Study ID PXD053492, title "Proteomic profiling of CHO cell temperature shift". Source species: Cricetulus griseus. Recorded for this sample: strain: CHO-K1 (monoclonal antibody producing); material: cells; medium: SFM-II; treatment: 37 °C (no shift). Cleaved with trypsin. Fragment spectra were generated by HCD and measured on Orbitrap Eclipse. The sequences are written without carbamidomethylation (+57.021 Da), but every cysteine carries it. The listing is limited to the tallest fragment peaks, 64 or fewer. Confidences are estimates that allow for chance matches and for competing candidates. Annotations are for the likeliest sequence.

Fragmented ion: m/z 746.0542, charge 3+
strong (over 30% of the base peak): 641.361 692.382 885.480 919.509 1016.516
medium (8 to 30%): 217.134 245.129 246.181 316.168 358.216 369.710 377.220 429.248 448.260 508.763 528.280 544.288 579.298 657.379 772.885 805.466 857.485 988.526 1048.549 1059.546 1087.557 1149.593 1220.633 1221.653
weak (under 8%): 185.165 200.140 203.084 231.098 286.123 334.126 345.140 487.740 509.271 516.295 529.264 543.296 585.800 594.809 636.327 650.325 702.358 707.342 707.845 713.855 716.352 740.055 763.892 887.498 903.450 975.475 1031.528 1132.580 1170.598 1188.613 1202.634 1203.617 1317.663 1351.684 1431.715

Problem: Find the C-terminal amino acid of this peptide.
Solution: K (lysine).

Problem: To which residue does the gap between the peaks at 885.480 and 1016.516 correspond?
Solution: It works out to 131.036, which fits methionine (M) (residue mass 131.040).

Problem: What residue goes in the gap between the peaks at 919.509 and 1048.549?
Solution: gap=129.040; residue=glutamate (E); residue mass=129.043

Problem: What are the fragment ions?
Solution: 246.181: y2 +VK; 377.220: y3 +M; 448.260: y4 +A; 579.298: y5 +M; 692.382: y6 +I; 805.466: y7 +I; 919.509: y8 +N; 1048.549: y9 +E; 1149.593: y10 +T; 1220.633: y11 +A; 1351.684: y12 +M; 528.280: b4; 641.361: b5 +L; 369.710: b6++ +P; 885.480: b7 +F; 1016.516: b8 +M; 508.763: b8++; 1087.557: b9 +A; 544.288: b9++; 1188.613: b10 +T; 594.809: b10++; 1317.663: b11 +E; 1431.715: b12 +N; 716.352: b12++; 772.885: b13++ +I; 1031.528: y9-NH3; 1132.580: y10-NH3; 1202.634: y11-H2O; 1203.617: y11-NH3; 975.475: y17-NH3++; 1170.598: b10-H2O; 585.800: b10-H2O++; 650.325: b11-H2O++; 707.342: b12-H2O++; 707.845: b12-NH3++; 763.892: b13-H2O++; 857.485: a7; 988.526: a8; 740.055: precursor-H2O+++; 203.084: int. MA; 217.134: int. PF-CO; 231.098: int. TE; 245.129: int. PF; 316.168: int. IMA; 334.126: int. MAM; 345.140: int. TEN; 358.216: int. IIM

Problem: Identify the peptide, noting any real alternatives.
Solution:
  IREELPFMATENIIMAMVK (99%)

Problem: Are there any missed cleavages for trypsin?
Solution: After R2; 1 in total.

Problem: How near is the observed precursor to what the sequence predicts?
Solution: Referenced to the computed m/z of 746.0561, the error is -2.6 ppm.

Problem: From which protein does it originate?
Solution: Adenylosuccinate lyase (ADSL, D0UZH8), residues 373 to 391 (not unique: other genes encoding it, 4).

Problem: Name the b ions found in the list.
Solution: b4, b5, b6, b7, b8, b9, b10, b11, b12 and b13.